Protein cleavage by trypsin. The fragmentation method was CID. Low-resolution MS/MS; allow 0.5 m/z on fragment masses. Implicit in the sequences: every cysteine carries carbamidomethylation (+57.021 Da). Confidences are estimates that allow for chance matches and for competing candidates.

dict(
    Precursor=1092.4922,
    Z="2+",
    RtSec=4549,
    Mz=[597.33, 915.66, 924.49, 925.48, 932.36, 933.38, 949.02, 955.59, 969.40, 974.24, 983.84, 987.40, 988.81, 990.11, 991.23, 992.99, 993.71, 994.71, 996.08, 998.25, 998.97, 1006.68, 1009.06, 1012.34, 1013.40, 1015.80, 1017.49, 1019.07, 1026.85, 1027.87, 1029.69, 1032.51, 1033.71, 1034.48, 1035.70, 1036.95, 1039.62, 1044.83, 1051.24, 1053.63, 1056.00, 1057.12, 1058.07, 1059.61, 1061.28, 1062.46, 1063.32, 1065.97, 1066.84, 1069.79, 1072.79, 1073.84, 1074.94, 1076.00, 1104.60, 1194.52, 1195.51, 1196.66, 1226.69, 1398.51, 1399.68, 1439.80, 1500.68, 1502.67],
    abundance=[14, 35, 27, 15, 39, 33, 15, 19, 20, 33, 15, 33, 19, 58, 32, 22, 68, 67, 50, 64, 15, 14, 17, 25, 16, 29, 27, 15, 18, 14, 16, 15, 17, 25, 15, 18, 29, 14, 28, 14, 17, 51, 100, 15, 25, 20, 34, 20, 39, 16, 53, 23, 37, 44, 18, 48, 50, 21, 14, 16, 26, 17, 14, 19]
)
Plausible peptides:
#1 GRSQPAGYDYVGFTNSFFGN (confidence 0.90)
Chemical formula: C99H134N26O31
Calculated mass: 2182.9708 Da
Precursor error: -0.5 ppm
Bonds covered: 4 of 19
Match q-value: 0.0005
Peak assignments:
| m/z | ion |
|---|---|
| 990.11 | y9 |
| 597.33 | b6 |
| 932.36 | b9 +GYD |
| 1194.52 | b11 +YV |
| 1398.51 | b13 +GF |
| 991.23 | y9 M+1 |